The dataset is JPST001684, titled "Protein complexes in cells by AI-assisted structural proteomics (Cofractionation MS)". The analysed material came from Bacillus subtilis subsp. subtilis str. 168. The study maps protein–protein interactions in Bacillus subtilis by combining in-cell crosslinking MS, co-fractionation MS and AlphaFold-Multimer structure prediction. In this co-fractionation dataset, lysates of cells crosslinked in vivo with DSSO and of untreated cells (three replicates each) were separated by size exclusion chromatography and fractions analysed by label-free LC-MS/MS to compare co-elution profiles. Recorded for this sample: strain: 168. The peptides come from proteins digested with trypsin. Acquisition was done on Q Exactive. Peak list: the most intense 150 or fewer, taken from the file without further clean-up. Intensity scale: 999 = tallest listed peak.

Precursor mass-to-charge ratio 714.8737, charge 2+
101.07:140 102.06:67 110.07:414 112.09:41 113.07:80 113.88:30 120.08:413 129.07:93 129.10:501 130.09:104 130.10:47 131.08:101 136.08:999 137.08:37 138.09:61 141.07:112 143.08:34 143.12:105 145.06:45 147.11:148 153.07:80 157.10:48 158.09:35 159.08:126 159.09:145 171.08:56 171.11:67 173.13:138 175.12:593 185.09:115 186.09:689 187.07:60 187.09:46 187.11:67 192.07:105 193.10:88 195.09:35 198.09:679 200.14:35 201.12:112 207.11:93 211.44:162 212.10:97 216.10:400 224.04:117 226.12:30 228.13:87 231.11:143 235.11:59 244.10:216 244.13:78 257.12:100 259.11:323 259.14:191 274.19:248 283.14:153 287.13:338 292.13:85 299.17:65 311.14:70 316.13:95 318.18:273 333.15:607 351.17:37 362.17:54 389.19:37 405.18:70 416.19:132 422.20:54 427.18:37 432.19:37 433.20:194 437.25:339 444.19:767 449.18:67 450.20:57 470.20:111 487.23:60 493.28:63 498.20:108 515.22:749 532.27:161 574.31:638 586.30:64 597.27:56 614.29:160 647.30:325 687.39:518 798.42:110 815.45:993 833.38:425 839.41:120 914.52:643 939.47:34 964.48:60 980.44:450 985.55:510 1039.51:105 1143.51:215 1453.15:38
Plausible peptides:
1) (-17.03)-QFGQAVQLHYVR, probability 99%
Modifications: cyclisation to pyroglutamate on the N-terminus
Molecular formula: C66H97N19O17
Error: +1.3 ppm
Intensity explained: 57%
Cleavages seen: 10 of 11
Protein match: Uncharacterized protein YwjB (ywjB, P45862)
Position in protein: 162-173
Organism: Bacillus subtilis
Precursor neutral mass: 1427.733 Da
Annotated peaks:
  175.12 y1
  274.19 y2
  437.25 y3
  574.31 y4
  687.39 y5
  815.45 y6
  914.52 y7
  985.55 y8
  493.28 y8(2+)
  259.11 b2
  316.13 b3
  444.19 b4
  515.22 b5
  614.29 b6
  158.09 y1-NH3
  798.42 y6-NH3
  498.20 b5-NH3
  597.27 b6-NH3
  231.11 a2
  416.19 a4
  487.23 a5
  586.30 a6
  143.12 AV-CO internal
  171.11 AV internal
  186.09 GQ internal
  200.14 VQ-CO internal
  228.13 VQ internal
  257.12 GQA internal
  299.17 QAV internal
  333.15 FGQ internal
  101.07 imm Q
  110.07 imm H
  112.09 imm R-NH3
  120.08 imm F
  136.08 imm Y
  137.08 imm Y M+1
  187.09 GQ internal M+1